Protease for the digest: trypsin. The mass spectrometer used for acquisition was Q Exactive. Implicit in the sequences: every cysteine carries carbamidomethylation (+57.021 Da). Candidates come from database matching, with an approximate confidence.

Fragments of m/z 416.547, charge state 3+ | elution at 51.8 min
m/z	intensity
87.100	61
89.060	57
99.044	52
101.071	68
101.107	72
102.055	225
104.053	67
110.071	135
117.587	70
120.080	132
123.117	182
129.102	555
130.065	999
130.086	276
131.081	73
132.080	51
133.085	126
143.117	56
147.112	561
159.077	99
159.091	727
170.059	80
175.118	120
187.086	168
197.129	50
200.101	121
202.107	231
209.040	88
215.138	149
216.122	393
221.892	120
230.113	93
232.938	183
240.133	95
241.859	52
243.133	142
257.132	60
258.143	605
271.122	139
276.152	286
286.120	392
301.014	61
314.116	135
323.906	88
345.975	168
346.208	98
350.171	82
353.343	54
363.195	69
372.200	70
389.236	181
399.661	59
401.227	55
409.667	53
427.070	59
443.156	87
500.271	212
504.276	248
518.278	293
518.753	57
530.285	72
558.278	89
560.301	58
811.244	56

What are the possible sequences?
* KGWWWSAAQK [98%]

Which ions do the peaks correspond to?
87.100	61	n/a
89.060	57	n/a
99.044	52	n/a
101.071	68	immonium Q
101.107	72	a1
102.055	225	n/a
104.053	67	n/a
110.071	135	n/a
117.587	70	n/a
120.080	132	n/a
123.117	182	n/a
129.102	555	y1-H2O
130.065	999	n/a
130.086	276	y1-NH3
131.081	73	n/a
132.080	51	n/a
133.085	126	n/a
143.117	56	n/a
147.112	561	y1
159.077	99	n/a
159.091	727	immonium W
170.059	80	n/a
175.118	120	n/a
187.086	168	n/a
197.129	50	n/a
200.101	121	n/a
202.107	231	n/a
209.040	88	n/a
215.138	149	n/a
216.122	393	n/a
221.892	120	n/a
230.113	93	SAA internal
232.938	183	n/a
240.133	95	n/a
241.859	52	n/a
243.133	142	n/a
257.132	60	n/a
258.143	605	y2-NH3
271.122	139	n/a
276.152	286	n/a
286.120	392	n/a
301.014	61	n/a
314.116	135	n/a
323.906	88	n/a
345.975	168	n/a
346.208	98	y3
350.171	82	n/a
353.343	54	n/a
363.195	69	n/a
372.200	70	b3
389.236	181	n/a
399.661	59	n/a
401.227	55	n/a
409.667	53	n/a
427.070	59	n/a
443.156	87	n/a
500.271	212	n/a
504.276	248	y5
518.278	293	n/a
518.753	57	n/a
530.285	72	a4
558.278	89	b4
560.301	58	n/a
811.244	56	n/a